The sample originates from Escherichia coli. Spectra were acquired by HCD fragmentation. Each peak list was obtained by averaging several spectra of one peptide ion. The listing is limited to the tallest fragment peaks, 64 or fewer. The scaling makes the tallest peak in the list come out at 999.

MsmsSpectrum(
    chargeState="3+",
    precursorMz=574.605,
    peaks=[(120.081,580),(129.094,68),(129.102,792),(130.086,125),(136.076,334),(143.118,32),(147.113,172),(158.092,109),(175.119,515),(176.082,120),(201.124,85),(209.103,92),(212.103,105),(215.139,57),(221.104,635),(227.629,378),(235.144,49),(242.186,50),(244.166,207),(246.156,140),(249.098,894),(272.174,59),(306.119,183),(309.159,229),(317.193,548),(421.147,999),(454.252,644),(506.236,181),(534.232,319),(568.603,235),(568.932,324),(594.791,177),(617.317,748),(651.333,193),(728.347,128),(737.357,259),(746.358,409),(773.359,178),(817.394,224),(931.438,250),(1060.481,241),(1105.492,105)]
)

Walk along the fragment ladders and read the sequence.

Neutral precursor mass: 1720.793 Da, from m/z 574.605 at charge 3+.

Take water plus a proton (19.018) as the start and read the y series from the C-terminus:
y1 175.119: +156.101 = R
y2 246.156: +71.037 = A
y3 317.193: +71.037 = A
y4 454.252: +137.059 = H
y5 617.317: +163.065 = Y
y6 746.358: +129.041 = E
y7 817.394: +71.036 = A
y8 931.438: +114.044 = N
y9 1060.481: +129.043 = E
MH+ - last y ion: 661.32 = an unresolved gap

b series read N-terminus first; origin at a proton (1.007):
b2 249.098: +248.091 = a gap that fits M(+15.99) + T (order open)
b3 306.119: +57.021 = G
b4 421.147: +115.028 = D
b5 534.232: +113.085 = L/I
b? 1105.492: +571.260 = an unresolved gap

b 534.232 plus y 1060.481 differs from the neutral mass plus two protons by 128.09 = K

These steps get as far as (248.091 Da)GDLKENAEYHAAR, leaving the gaps open. L stands for leucine or isoleucine, which have the same mass.

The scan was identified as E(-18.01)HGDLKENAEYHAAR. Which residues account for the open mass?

248.091 = E(-18.01)H (calculated 248.091)
Calculated mass 1720.792 Da; observed 1720.793 Da.

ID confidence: confident, 99%
What each peak is:
- imm Y, 136.076
- y1-NH3, 158.092
- y1, 175.119
- internal HA, 209.103
- a2, 221.104
- y4^2+, 227.629
- internal LK, 242.186
- y2, 246.156
- b2, 249.098
- b3, 306.119
- y5^2+, 309.159
- y3, 317.193
- b4, 421.147
- y4, 454.252
- a5, 506.236
- b5, 534.232
- precursor-H2O^3+, 568.603
- precursor-NH3^3+, 568.932
- y10^2+, 594.791
- y5, 617.317
- y11^2+, 651.333
- y6-H2O, 728.347
- y13^2+, 737.357
- y6, 746.358
- b7-H2O, 773.359
- y7, 817.394
- y8, 931.438
- y9, 1060.481
- b10, 1105.492